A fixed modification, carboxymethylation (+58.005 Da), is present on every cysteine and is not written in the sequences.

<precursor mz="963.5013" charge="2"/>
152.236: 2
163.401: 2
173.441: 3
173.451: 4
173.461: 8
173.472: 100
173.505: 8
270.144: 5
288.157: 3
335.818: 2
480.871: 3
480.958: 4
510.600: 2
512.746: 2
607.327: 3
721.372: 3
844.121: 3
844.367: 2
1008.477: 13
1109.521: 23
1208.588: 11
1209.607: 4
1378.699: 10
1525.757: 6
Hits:
- TSVLFGLVTGTENPFTSR (90%)
Modifications: none
Molecular formula: C86H136N22O28
Calculated mass: 1924.9894 Da
Precursor mass error: -0.7 ppm
Neutral mass: 1924.988 Da
Labelled peaks:
270.144	b3-H2O
288.157	b3
607.327	y5
721.372	y6
1008.477	y9
1109.521	y10
1208.588	y11
1378.699	y13
1525.757	y14

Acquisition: The sample comes from Sus scrofa. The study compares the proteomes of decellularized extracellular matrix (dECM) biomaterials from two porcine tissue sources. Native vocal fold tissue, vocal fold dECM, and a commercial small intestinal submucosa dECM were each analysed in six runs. Sample details: material: vocal fold; treatment: decellularized. The digestion used trypsin. Acquisition was done on Orbitrap Fusion.